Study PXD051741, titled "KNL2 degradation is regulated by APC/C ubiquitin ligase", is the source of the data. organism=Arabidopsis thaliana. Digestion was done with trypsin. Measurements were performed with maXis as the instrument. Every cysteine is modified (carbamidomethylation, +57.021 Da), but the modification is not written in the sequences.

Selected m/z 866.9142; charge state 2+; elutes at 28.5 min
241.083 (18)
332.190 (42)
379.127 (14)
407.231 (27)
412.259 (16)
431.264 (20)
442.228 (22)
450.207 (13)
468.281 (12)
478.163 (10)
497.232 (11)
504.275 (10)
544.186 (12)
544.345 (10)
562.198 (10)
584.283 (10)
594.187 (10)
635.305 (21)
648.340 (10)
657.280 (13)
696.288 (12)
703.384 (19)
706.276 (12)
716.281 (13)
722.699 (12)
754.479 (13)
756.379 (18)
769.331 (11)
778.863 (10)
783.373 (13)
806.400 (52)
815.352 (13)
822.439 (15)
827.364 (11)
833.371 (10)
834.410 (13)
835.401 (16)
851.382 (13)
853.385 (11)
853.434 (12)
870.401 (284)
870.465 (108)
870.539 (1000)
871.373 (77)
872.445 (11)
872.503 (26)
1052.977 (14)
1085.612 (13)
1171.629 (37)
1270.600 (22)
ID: EESSESSQDPILVGQK
Confidence: very likely, 90%
Runners-up: none found
Theoretical neutral mass: 1731.8163 Da | Cleavages seen: 5 of 15 | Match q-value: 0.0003 | Neutral mass: 1731.814 Da
Ions assigned:
332.190 y3
431.264 y4
544.345 y5
754.479 y7
1171.629 y11
562.198 b5
241.083 b2-H2O
544.186 b5-H2O